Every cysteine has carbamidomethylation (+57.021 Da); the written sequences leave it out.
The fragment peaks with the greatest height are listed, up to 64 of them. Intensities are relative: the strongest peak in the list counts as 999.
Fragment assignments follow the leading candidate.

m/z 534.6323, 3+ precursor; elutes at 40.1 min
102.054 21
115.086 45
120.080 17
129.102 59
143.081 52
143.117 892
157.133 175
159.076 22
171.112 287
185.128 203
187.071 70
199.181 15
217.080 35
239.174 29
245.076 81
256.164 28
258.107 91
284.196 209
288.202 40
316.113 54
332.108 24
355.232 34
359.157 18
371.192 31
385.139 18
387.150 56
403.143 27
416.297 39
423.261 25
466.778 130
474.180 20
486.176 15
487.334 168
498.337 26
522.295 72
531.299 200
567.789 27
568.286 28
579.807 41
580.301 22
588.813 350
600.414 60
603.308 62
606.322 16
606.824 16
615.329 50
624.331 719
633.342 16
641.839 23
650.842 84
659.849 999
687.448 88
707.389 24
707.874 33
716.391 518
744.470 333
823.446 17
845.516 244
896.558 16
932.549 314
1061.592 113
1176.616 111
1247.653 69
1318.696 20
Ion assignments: E immonium 102.054, internal-AA-CO 115.086, internal-AA 143.081, a2 143.117, internal-LA-CO 157.133, internal-TG 159.076, b2 171.112, internal-LA 185.128, internal-AD 187.071, internal-ES 217.080, internal-DE 245.076, internal-LAA 256.164, internal-AAD 258.107, b3 284.196, y2 288.202, internal-ADE 316.113, internal-DES 332.108, b4 355.232, internal-LAAD 371.192, internal-AADE 387.150, internal-ADES 403.143, y3 416.297, y8(2+) 423.261, y9(2+) 466.778, y4 487.334, y10-H2O(2+) 522.295, y10(2+) 531.299, y11-H2O(2+) 579.807, y11-NH3(2+) 580.301, y11(2+) 588.813, y5 600.414, y12-H2O(2+) 615.329, y12(2+) 624.331, y13-H2O(2+) 650.842, y13(2+) 659.849, y6 687.448, y14-H2O(2+) 707.389, y14-NH3(2+) 707.874, y14(2+) 716.391, y7 744.470, y8 845.516, y9 932.549, y10 1061.592, y11 1176.616, y12 1247.653, y13 1318.696
Proposed peptide: GILAADESTGSIAKRL
Probability: 99%
Mods: none
Chemical formula: C68H120N20O24
Bonds covered: 13 of 15
Source protein: Fructose-bisphosphate aldolase A (ALDOA, P04075)
Taxon: Homo sapiens
Observed mass: 1600.875 Da

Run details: The sample under study is from Homo sapiens. The fragmentation method was HCD.